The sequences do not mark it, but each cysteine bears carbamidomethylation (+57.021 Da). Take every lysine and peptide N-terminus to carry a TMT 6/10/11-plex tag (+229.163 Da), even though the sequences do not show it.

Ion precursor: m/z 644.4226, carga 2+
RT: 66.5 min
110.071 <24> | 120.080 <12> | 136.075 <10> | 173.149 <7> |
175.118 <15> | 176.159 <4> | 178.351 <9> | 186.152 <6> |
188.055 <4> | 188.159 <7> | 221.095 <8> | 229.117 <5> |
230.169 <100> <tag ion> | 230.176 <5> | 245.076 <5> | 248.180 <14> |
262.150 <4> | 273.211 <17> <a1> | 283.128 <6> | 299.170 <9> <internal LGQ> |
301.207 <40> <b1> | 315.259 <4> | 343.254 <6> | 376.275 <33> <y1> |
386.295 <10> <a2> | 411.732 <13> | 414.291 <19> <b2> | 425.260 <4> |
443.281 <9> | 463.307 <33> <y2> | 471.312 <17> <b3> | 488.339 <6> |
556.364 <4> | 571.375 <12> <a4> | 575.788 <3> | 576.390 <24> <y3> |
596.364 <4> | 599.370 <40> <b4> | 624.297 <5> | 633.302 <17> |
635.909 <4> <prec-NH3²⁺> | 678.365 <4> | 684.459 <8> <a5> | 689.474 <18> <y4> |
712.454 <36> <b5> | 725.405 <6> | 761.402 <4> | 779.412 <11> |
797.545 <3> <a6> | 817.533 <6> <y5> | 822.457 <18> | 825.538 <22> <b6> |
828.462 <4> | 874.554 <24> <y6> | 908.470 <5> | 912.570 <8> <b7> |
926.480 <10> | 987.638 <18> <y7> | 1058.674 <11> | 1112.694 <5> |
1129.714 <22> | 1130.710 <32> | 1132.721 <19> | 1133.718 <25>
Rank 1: ALGQLISK (99%)
Molecular formula: C53[13C]8H108N12[15N]2O15
Monoisotopic mass: 1286.8328 Da
Precursor mass error: -1.6 ppm
Share of listed intensity explained: 56%
Backbone bonds with an ion: 7 of 7
Observed mass: 1286.831 Da
Residues the ladder does not order: none

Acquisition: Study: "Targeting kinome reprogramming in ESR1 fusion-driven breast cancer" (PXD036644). The study covers Homo sapiens and Mus musculus. Sample conditions: material: patient-derived xenograft tumor; clinical group: ER-positive breast cancer; fraction: 04. The digest was prepared with trypsin. Recorded with HCD fragmentation (instrument: LTQ Orbitrap).